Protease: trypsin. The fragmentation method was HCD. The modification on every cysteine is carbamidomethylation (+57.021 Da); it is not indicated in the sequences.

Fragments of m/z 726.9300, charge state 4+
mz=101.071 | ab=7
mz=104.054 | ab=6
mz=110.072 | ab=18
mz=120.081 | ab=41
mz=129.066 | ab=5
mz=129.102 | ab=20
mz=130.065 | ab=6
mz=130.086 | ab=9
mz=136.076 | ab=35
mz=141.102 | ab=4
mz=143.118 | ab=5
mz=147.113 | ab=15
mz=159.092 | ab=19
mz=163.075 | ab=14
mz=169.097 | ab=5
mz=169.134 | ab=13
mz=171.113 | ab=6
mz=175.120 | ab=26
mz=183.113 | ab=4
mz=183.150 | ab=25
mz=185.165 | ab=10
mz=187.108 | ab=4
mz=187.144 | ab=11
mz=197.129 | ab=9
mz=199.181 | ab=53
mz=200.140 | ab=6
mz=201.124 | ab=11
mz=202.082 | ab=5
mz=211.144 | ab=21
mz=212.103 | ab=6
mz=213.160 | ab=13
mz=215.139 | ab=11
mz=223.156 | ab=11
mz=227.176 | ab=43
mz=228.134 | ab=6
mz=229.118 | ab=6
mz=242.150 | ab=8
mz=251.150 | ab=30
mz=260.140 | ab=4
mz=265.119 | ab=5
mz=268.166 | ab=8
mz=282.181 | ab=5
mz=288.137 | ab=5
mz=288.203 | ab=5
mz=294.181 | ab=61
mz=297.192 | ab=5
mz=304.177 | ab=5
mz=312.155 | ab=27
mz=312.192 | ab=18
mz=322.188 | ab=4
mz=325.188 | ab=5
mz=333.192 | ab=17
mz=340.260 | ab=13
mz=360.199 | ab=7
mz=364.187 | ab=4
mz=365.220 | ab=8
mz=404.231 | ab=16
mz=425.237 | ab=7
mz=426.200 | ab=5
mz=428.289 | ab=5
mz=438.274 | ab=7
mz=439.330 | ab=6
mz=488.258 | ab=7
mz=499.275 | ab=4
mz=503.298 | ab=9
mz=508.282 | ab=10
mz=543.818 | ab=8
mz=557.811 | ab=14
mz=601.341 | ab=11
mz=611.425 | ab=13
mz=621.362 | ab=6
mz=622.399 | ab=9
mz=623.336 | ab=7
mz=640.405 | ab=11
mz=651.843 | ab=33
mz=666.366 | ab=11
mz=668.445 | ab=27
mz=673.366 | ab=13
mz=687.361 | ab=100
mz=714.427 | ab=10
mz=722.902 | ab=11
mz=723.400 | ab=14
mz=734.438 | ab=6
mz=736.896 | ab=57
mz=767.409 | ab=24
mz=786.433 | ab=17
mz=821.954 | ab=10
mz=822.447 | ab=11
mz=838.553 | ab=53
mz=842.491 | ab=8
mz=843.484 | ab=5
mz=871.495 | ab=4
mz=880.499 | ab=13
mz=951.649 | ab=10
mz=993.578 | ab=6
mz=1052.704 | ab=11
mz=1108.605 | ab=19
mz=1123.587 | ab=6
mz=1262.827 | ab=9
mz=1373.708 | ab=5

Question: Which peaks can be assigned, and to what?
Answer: 104.054 = imm. M | 110.072 = imm. H | 159.092 = imm. W | 175.120 = y1 | 212.103 = internal GGP | 223.156 = a2 | 228.134 = internal GAV | 251.150 = b2 | 268.166 = internal VAP | 282.181 = internal APL | 288.203 = y2 | 294.181 = internal PLT-H2O | 304.177 = b3-H2O | 312.192 = internal PLT | 322.188 = b3 | 325.188 = internal LGGP | 340.260 = internal LLI | 499.275 = b9-H2O++ | 508.282 = b9++ | 557.811 = b10++ | 611.425 = y5 | 623.336 = b11++ | 651.843 = b12++ | 668.445 = y6 | 687.361 = b13++ | 734.438 = b6 | 736.896 = b14++ | 786.433 = b15++ | 821.954 = b16++ | 838.553 = y8 | 871.495 = b7 | 951.649 = y9 | 1262.827 = y12 | 1373.708 = b13

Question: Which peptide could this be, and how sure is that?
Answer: HLAWLLHSGVMGAVVAPLTILGGPLLIR (high, 99%)
Likely also present: TWWNQFSVTALQLLQANR (3+, m/z 726.05): 288.137 = b2 | 360.199 = y3 | 488.258 = y4 | 601.341 = y5 | 714.427 = y6 | 842.491 = y7